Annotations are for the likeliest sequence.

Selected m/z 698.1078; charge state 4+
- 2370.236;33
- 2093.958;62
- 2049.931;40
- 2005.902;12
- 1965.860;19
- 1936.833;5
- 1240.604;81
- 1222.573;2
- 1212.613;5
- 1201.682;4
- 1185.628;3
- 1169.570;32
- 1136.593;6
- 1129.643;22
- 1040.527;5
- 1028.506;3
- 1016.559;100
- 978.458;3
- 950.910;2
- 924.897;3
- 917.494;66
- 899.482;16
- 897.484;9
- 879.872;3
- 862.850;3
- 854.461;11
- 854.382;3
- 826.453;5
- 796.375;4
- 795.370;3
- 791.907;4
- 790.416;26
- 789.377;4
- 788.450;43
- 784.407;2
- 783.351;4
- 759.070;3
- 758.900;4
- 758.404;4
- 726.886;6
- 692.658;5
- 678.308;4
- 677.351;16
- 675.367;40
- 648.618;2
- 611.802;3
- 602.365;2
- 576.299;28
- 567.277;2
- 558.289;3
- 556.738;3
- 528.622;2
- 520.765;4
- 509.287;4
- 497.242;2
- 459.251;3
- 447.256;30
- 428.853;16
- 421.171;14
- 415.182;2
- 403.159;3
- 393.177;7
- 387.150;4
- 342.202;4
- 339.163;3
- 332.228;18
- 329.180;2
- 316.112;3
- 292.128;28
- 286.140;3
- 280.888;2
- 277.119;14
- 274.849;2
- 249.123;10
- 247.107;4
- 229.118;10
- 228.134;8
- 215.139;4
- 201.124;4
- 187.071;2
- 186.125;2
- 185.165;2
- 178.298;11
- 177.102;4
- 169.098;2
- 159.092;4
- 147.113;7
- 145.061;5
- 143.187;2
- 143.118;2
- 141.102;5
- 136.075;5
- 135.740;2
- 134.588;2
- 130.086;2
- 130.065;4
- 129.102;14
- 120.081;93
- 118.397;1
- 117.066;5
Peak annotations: 117.066 = a2+, 120.081 = Imm-F, 129.102 = y1-H2O+, 130.086 = y1-NH3+, 141.102 = internal PA-CO, 145.061 = b2+, 147.113 = y1+, 169.098 = internal PA, 186.125 = internal GK, 187.071 = internal GE, 201.124 = internal SL, 229.118 = internal EV, 249.123 = internal FE-CO, 277.119 = internal FE, 286.140 = internal EVG, 292.128 = b3+, 316.112 = internal GEE, 329.180 = y6-H2O++, 332.228 = y3+, 342.202 = internal IVE, 387.150 = internal GEEA, 393.177 = a4+, 403.159 = b4-H2O+, 415.182 = internal EEVG, 421.171 = b4+, 447.256 = y4+, 459.251 = y8++, 558.289 = y5-H2O+, 576.299 = y5+, 675.367 = y6+, 758.404 = y14++, 758.900 = y14++ iso1, 788.450 = y7+, 789.377 = b8+, 790.416 = y22+++, 795.370 = b15++, 899.482 = y8-H2O+, 917.494 = y8+, 1016.559 = y9+, 1028.506 = b10-H2O+, 1129.643 = y10+, 1136.593 = y21++
Hits:
1. SGFEPASLKEEVGEEAIVELVEN(+0.98)GKK (confidence 0.98)
Molecular formula: C122H197N29O45 | Monoisotopic mass: 2788.4018 Da | Error: +0.1 ppm | Bond coverage: 16 of 25 | Protein match: Myosin-9 (MYH9, P35579) | Position in protein: 39-64 | Precursor neutral mass: 2788.402 Da | Order taken from the database: S1-G2, A6-L8, K9-V12, G13-E15, G24-K25

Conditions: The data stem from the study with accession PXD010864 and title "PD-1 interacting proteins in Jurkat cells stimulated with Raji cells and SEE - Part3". Sample source (organism): Homo sapiens. Sample conditions: strain: Jurkat T cells with Raji B cells; material: cell lysate; extract: Strep-Tactin affinity purification of PD-1 complexes. Proteins were proteolysed with trypsin. Run on Orbitrap Fusion Lumos. Multiply charged fragments may be listed at their singly charged m/z, since the data were charge-deconvoluted.